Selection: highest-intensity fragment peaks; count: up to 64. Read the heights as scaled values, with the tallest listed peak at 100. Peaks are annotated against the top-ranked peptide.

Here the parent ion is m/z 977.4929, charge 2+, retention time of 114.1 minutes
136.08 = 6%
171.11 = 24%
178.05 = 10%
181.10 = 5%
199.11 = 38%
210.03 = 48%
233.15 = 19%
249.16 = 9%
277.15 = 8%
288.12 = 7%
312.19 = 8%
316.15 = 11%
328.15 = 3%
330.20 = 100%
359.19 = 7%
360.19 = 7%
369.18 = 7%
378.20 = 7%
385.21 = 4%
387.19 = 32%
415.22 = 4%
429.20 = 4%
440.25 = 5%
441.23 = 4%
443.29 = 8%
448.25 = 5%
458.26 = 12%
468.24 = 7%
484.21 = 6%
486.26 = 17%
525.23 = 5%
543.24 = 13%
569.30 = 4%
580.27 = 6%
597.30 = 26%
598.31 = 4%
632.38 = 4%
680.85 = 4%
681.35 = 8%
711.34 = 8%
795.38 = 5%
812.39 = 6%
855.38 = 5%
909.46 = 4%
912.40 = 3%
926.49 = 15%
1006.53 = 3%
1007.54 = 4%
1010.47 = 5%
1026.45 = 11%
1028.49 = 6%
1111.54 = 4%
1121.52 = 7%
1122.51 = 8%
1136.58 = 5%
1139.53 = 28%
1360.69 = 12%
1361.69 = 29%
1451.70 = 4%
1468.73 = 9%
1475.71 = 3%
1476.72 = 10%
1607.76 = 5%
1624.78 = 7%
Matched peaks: 233.15 -> y2, 330.20 -> y3, 443.29 -> y4, 926.49 -> y9, 1468.73 -> y14, 171.11 -> b2, 387.19 -> b4, 486.26 -> b5, 1028.49 -> b10, 1624.78 -> b16, 312.19 -> y3-H2O, 909.46 -> y9-NH3, 1451.70 -> y14-NH3, 369.18 -> b4-H2O, 468.24 -> b5-H2O, 795.38 -> b8-H2O, 1010.47 -> b10-H2O, 1607.76 -> b16-NH3, 359.19 -> a4, 458.26 -> a5, 288.12 -> internal ATD, 316.15 -> internal TDV, 328.15 -> internal PTE, 429.20 -> internal PTET, 484.21 -> internal PSQGN, 543.24 -> internal PTETN, 597.30 -> internal PSQGNL
Candidates, best first:
  VATDVPTETNPSQGNLPTL (confidence 90%)
Modifications: none; Monoisotopic mass: 1952.9691 Da; Error: +1.1 ppm; Explained intensity: 52%; Bonds covered: 7 of 18; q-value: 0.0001; Residues whose order the peaks leave open: V1-A2, T3-D4, P6-N10, P11-N15, T18-L19
Probably co-isolated: LYTVDPQEC(+57.02)TIALSSVR/2 at m/z 976.49, with 277.15 -> b2, 378.20 -> b3, 448.25 -> y4, 632.38 -> y6, 1006.53 -> y9, 1360.69 -> y12, 1475.71 -> y13

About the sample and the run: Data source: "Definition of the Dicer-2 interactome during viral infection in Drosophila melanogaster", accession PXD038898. The sample originates from Drosophila melanogaster. Sample details: material: whole adult flies; extract: anti-GFP immunoprecipitate. Cleaved with trypsin. The mass spectrometer used for acquisition was Q Exactive.